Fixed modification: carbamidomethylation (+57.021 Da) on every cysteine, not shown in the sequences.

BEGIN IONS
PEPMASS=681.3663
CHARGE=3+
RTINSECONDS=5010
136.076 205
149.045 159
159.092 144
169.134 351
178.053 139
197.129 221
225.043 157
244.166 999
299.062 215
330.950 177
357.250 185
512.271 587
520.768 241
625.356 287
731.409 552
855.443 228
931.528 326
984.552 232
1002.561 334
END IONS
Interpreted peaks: 159.092 W immonium, 169.134 a2, 197.129 b2, 244.166 y2, 357.250 y3, 512.271 b5, 625.356 b6, 731.409 y6, 855.443 b8, 931.528 y8, 984.552 y9-H2O, 1002.561 y9
Best match: PVVTDITENAATVSWTLPK
Assignment confidence: high
Elemental formula: C92H148N22O30
Calculated mass: 2041.0732 Da
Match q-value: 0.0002
From protein: Titin (Ttn, A2ASS6)
Precursor neutral mass: 2041.077 Da
Stretches of unproven order: P1-V2, V3-D5, T7-E8, N9-A10, T12-V13, S14-T16, P18-K19

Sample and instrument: The origin of the sample is Mus musculus. Recorded for this sample: material: soleus muscle fiber sarcoplasm, laser-microdissected; extract: tryptic digest. The peptides come from proteins digested with trypsin. MS/MS acquired on Q Exactive.